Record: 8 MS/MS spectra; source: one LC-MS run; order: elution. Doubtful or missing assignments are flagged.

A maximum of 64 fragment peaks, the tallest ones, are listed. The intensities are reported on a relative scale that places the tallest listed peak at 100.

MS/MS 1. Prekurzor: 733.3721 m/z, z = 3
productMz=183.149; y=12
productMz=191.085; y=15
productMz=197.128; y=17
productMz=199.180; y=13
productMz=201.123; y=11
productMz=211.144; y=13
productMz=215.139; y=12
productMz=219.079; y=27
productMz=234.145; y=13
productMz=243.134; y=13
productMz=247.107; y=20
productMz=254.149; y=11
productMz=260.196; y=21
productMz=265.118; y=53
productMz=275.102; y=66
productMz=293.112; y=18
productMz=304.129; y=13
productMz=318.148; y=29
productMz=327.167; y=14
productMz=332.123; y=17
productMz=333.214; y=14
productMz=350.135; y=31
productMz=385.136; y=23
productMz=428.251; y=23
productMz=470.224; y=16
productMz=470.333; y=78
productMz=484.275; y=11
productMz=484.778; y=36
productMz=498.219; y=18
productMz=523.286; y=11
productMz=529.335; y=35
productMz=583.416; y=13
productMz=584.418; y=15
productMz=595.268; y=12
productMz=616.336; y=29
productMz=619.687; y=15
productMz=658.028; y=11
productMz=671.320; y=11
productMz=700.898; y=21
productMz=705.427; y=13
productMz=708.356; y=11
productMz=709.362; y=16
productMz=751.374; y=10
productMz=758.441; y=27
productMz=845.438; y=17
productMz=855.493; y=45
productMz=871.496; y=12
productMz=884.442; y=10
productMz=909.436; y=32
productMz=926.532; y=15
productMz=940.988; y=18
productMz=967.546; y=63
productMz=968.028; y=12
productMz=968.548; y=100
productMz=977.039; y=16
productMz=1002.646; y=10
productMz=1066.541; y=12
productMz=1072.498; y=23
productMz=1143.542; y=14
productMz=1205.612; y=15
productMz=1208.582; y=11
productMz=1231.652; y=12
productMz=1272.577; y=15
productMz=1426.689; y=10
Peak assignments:
234.145,y2 +SK
333.214,y3 +V
529.335,y5 +PV
758.441,y8 +SAA
855.493,y9 +P
428.251,y9(2+)
926.532,y10 +A
1426.689,y14
884.442,y17(2+) +ELV
940.988,y18(2+) +I
219.079,b2 +M[+15.9949]A
318.148,b3 +V
909.436,b8
1072.498,b9 +Y
1143.542,b10 +A
1272.577,b11 +E
254.149,b3-64
845.438,b8-64
1208.582,b11-64
191.085,a2
327.167,internal-APSA
523.286,internal-PSAAPV
Candidates, best first:
- M[+15.9949]AVIELVDYAEAPSAAPVVSK plus a sodium ion in place of a proton (+21.982 Da), site not determined (prob. 90%)

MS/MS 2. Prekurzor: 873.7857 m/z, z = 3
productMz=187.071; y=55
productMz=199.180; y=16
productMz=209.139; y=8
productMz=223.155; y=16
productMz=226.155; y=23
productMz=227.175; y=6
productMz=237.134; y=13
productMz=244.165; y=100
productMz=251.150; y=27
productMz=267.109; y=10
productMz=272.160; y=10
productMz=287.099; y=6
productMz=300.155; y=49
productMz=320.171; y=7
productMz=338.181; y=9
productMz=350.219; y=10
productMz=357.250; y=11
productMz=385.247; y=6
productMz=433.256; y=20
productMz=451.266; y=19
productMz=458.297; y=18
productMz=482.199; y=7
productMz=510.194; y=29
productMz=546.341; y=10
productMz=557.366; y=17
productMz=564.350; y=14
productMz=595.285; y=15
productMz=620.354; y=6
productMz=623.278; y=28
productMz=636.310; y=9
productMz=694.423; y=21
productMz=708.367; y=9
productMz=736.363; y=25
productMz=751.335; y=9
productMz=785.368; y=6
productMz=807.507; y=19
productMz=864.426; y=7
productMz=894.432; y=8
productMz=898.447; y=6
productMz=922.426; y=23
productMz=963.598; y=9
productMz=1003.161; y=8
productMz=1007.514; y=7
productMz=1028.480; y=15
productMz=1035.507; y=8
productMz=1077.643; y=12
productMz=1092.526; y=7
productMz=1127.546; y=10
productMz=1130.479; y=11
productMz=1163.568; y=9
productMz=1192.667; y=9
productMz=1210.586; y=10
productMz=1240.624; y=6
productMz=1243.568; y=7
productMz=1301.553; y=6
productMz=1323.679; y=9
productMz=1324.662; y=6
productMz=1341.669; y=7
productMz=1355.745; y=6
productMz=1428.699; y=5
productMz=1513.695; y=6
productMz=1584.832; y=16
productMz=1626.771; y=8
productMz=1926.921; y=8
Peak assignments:
244.165,y2 +PK
357.250,y3 +L
458.297,y4 +T
557.366,y5 +V
694.423,y6 +H
807.507,y7 +L
963.598,y9 +GV
1077.643,y10 +N
1192.667,y11 +D
1584.832,y15
187.071,b2 +GE
300.155,b3 +I
785.368,b7
922.426,b8 +H
1035.507,b9 +I
1092.526,b10 +G
1163.568,b11 +A
226.155,y2-18
272.160,a3
894.432,a8
1007.514,a9
199.180,internal-II-28
209.139,internal-HV-28
223.155,internal-HI-28
227.175,internal-II
237.134,internal-HV
251.150,internal-HI
267.109,internal-EH
287.099,internal-DNG
320.171,internal-HVT-18
338.181,internal-HVT
350.219,internal-VLH
451.266,internal-LHVT
510.194,internal-DQEH
Candidates, best first:
- GEIIDQEHIGATYDNGVLHVTLPK (prob. 99%)

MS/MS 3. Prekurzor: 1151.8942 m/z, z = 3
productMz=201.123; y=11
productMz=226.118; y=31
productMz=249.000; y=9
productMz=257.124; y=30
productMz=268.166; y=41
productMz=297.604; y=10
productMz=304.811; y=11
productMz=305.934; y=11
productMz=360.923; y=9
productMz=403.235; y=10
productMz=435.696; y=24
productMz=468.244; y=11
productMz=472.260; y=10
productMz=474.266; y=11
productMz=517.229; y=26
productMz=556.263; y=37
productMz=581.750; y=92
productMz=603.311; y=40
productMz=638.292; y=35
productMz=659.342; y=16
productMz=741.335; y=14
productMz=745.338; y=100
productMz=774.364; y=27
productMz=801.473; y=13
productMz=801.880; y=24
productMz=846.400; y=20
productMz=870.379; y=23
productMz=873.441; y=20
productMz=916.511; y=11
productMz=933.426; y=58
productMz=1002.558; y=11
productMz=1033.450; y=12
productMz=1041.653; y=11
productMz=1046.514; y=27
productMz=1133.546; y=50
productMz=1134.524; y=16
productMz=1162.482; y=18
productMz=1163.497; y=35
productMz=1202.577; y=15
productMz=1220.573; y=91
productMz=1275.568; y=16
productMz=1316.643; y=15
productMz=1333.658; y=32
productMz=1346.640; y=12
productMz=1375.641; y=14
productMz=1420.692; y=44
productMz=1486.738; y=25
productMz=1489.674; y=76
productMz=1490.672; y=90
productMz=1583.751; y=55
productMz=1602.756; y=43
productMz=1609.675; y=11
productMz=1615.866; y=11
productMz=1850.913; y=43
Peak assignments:
474.266,y4
603.311,y5 +E
846.400,y7 +QD
933.426,y8 +S
1046.514,y9 +L
1133.546,y10 +S
1220.573,y11 +S
1333.658,y12 +L
1420.692,y13 +S
1583.751,y14 +Y
1850.913,y17 +PGI
556.263,b4
741.335,b6 +GQ
870.379,b7 +E
435.696,b7(2+)
1033.450,b8 +Y
517.229,b8(2+)
1162.482,b9 +E
581.750,b9(2+)
1275.568,b10 +L
638.292,b10(2+)
1489.674,b12 +VD
745.338,b12(2+)
1602.756,b13 +L
801.880,b13(2+)
1202.577,y11-18
1316.643,y12-17
201.123,internal-SL
268.166,internal-LPG
1490.672,b12+i
Candidates, best first:
- FRHDGQEYELVDLPGIYSLSSLSQDEEVAR isolated at M+1 (prob. 99%)

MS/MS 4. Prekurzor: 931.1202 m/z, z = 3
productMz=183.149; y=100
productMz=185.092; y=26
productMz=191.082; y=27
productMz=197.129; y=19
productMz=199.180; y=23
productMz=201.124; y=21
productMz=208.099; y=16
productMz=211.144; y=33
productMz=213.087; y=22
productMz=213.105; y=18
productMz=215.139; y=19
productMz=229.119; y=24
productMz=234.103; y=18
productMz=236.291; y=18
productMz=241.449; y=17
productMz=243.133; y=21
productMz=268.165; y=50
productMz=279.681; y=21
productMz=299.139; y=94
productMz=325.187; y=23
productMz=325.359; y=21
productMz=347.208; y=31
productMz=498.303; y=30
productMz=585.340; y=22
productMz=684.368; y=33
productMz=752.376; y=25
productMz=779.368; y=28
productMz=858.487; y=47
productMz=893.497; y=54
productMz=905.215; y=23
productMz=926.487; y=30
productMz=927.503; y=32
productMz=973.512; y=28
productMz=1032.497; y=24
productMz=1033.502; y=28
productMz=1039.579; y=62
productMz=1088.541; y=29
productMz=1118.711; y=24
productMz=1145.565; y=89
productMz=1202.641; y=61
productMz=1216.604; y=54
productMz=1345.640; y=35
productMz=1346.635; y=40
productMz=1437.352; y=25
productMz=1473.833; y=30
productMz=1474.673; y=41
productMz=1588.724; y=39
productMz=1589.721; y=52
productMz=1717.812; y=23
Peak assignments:
858.487,y6
973.512,y7 +D
1088.541,y8 +D
1145.565,y9 +G
1216.604,y10 +A
1345.640,y11 +E
1474.673,y12 +E
1588.724,y13 +N
779.368,b13-17(2+)
299.139,a2
268.165,internal-PLG
585.340,internal-PLGFGI
1346.635,y11+i
1589.721,y13+i
Candidates, best first:
- YYPLGFGIYKNEEAGDDFYFLIR isolated at M+1 (prob. 90%)

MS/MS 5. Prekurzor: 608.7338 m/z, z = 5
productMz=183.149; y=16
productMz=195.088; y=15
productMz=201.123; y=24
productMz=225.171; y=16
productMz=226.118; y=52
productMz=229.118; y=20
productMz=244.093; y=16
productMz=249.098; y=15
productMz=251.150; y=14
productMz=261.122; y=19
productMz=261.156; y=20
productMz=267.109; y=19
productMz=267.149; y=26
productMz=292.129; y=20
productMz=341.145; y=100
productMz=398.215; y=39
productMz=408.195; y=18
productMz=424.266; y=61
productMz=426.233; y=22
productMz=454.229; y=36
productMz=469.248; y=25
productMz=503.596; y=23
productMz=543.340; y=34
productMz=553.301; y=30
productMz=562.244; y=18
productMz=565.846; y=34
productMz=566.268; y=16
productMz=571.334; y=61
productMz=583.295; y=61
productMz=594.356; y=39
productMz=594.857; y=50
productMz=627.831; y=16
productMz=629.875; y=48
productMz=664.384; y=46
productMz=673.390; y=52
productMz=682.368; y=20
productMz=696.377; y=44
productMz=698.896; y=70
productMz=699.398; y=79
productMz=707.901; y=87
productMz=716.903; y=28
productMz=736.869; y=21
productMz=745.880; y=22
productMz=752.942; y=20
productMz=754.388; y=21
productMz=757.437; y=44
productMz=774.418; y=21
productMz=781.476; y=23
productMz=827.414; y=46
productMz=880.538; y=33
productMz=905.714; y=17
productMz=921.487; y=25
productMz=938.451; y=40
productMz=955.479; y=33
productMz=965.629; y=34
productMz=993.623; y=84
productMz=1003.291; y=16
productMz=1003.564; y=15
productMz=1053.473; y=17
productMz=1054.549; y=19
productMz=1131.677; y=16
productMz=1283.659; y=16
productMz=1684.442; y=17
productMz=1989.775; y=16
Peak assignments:
261.156,y3 +GGK
398.215,y4 +H
469.248,y5 +A
583.295,y6 +N
696.377,y7 +I
827.414,y8 +M
955.479,y9 +Q
1054.549,y10 +V
754.388,y14(2+)
424.266,b4
571.334,b5 +F
781.476,b7 +PI
880.538,b8 +V
993.623,b9 +L
565.846,b10(2+) +H
594.356,b11(2+) +G
629.875,b12(2+) +A
673.390,b13(2+) +S
716.903,b14(2+) +S
566.268,y6-17
938.451,y9-17
745.880,y14-17(2+)
664.384,b13-18(2+)
707.901,b14-18(2+)
757.437,b15-18(2+)
543.340,a5
965.629,a9
195.088,internal-HG
201.123,internal-DL-28
226.118,internal-PQ
229.118,internal-DL
244.093,internal-QD
251.150,internal-LH
341.145,internal-PQD
454.229,internal-PQDL
553.301,internal-PQDLV
594.857,b11(2+)+i
Candidates, best first:
- RIPGFPIVLHGASSVPQDLVQMINAHGGK isolated at M+1 (prob. 99%)

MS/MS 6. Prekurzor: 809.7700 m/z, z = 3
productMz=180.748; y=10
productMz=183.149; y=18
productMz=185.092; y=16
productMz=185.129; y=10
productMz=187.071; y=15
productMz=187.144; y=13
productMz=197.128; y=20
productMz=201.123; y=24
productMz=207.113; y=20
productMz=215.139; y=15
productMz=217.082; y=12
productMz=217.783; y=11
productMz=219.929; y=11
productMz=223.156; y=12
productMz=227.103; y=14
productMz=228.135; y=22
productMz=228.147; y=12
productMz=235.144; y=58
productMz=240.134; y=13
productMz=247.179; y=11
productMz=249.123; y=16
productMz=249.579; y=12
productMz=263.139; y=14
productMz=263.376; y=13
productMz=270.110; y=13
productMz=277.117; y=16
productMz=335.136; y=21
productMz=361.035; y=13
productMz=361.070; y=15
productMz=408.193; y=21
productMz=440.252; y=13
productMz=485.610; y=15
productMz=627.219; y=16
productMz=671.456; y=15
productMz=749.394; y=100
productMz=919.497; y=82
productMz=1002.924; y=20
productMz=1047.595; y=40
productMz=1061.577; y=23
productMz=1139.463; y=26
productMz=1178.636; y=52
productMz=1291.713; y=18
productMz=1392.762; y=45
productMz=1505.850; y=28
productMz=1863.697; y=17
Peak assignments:
749.394,y6
919.497,y8 +GL
1047.595,y9 +K
1178.636,y10 +M
1291.713,y11 +I
1392.762,y12 +T
1505.850,y13 +L
263.139,b2 +VY
235.144,a2
187.144,internal-LT-28
197.128,internal-LT-18
201.123,internal-LS
215.139,internal-LT
228.135,internal-NL
335.136,internal-YGN
Candidates, best first:
- VYGNLM[+15.9949]NLLTIMKGLPLSYNR isolated at M+1 (prob. 90%)

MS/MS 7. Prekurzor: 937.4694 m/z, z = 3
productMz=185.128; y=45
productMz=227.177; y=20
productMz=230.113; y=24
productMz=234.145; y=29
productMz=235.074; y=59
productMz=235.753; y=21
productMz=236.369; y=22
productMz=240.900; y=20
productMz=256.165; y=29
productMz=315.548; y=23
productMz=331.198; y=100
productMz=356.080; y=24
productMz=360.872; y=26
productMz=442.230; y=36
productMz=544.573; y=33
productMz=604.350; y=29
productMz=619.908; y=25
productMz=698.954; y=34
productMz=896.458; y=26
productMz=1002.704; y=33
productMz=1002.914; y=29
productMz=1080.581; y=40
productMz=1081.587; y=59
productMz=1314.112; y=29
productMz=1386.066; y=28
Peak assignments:
234.145,y2 +SK
331.198,y3 +P
185.128,b2 +IA
1080.581,b11
442.230,y4-18
256.165,internal-AIA
1081.587,b11+i
Candidates, best first:
- IAIAAAFHDLGIWTDNTFDYLEPSK isolated at M+2 (prob. 60%)

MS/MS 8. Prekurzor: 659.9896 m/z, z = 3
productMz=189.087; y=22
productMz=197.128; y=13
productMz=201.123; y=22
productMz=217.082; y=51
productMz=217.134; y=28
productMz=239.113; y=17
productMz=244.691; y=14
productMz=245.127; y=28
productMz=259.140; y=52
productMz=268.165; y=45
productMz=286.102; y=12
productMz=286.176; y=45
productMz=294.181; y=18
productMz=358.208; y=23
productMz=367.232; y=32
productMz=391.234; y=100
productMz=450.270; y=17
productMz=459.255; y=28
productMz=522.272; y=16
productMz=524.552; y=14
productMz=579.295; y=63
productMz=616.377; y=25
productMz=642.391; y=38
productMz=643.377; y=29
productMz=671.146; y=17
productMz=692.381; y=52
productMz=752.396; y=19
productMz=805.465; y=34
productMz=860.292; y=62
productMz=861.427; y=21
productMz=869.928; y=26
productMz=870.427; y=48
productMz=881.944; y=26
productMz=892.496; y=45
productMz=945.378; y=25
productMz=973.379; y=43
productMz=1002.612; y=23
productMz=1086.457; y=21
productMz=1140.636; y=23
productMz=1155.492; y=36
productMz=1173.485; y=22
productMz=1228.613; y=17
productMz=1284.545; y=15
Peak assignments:
294.181,y2 +FK
391.234,y3 +P
522.272,y4 +M
579.295,y5 +G
692.381,y6 +L
805.465,y7 +L
892.496,y8 +S
752.396,y13(2+)
217.082,b2 +TD
860.292,b7
973.379,b8 +L
1086.457,b9 +L
1173.485,b10 +S
1155.492,b10-18
189.087,a2
945.378,a8
201.123,internal-LS
217.134,internal-PF-28
245.127,internal-PF
Candidates, best first:
- TDEEAYELLSLLGMPFK and a sodium ion in place of a proton (+21.982 Da), position not fixed by the fragments (prob. 90%)

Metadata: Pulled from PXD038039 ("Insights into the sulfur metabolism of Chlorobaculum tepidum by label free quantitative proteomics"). Sample origin: Chlorobaculum tepidum TLS. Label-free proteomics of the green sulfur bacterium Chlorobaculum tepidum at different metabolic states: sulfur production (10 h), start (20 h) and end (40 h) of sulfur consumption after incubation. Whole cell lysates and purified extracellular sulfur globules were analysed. Sample conditions: material: whole cell lysate; time: 40 hours post incubation. Digestion was done with trypsin. Peptide fragmentation: HCD.